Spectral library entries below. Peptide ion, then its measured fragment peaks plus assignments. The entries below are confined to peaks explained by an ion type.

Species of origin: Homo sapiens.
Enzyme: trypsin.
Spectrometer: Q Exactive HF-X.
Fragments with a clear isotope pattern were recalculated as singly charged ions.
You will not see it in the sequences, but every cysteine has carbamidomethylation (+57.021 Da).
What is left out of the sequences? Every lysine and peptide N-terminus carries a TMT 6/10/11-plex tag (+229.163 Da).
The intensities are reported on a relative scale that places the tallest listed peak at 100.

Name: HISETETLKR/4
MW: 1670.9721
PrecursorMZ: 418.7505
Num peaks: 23
102.055 9 Imm-E
110.071 27 Imm-H
158.093 4 y1-NH3
175.119 26 y1
184.119 13 b1²⁺
189.088 5 int(SE-CO)
203.103 4 int(ET-CO)
217.083 6 int(SE)
230.171 94 whole tag
231.098 5 int(ET)
339.235 29 a1
367.230 100 b1
438.281 4 y5²⁺
480.315 8 b2
488.804 11 y6²⁺
515.352 6 y2-NH3
549.336 10 b3-H2O
567.347 15 b3
729.484 4 y4-NH3
746.510 16 y4
1087.634 7 y7-H2O
1105.644 17 y7
1192.676 46 y8
Certainty: 0.99

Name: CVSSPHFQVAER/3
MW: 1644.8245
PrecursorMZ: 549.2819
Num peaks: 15
110.071 31 Imm-H
120.081 10 Imm-F
175.119 33 y1
230.171 100 whole tag
390.202 14 b1
474.269 10 y4
489.271 13 b2
558.292 15 b3-H2O
576.302 18 b3
602.326 16 y5
635.341 11 a4
645.323 14 b4-H2O
663.335 50 b4
749.397 36 y6
869.427 8 y7-NH3
Certainty: 0.99

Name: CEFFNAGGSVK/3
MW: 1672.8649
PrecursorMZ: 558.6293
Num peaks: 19
102.055 9 Imm-E
120.081 100 Imm-F
158.093 8 int(NA-CO)
186.088 6 int(NA)
230.171 56 whole tag
262.120 8 int(FN)
376.277 71 y1
390.202 14 b1
475.346 18 y2
491.250 9 a2
519.245 52 b2
562.378 8 y3
619.400 12 y4
638.319 11 a3
666.314 55 b3
676.422 19 y5
785.389 8 a4
813.383 20 b4
927.427 14 b5
Certainty: 0.99

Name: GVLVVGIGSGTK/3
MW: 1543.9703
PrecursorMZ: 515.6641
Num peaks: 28
117.066 2 int(GS-CO)
143.118 14 int(GI-CO)
145.061 4 int(GS)
157.098 2 int(VG)
171.113 7 int(GI)
228.135 3 int(GIG)
230.161 2 y2-H2O²⁺
230.171 29 whole tag
287.193 4 b1
358.266 8 a2
376.277 29 y1
386.261 29 b2
459.314 3 y2-H2O
471.351 7 a3
477.325 16 y2
499.346 82 b3
534.346 23 y3
570.419 12 a4
598.415 100 b4
603.368 9 y4-H2O
621.379 16 y4
660.390 27 y5-H2O
669.487 3 a5
678.401 38 y5
697.483 25 b5
754.505 64 b6
830.496 5 y7-H2O
848.507 4 y7
Certainty: 0.99

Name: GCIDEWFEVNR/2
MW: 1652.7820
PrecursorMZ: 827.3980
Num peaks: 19
102.055 9 Imm-E
120.081 85 Imm-F
133.043 8 Imm-C(cam)
158.093 7 y1-NH3
159.092 22 Imm-W
175.120 37 y1
230.171 100 whole tag
272.136 11 y2-NH3
287.194 8 b1
388.231 14 y3
419.229 7 a2
447.223 10 b2
675.336 22 b4
804.379 24 b5
850.421 10 y6
979.467 17 y7
990.459 15 b6
1266.570 8 b8
1653.795 43 p
Certainty: 0.99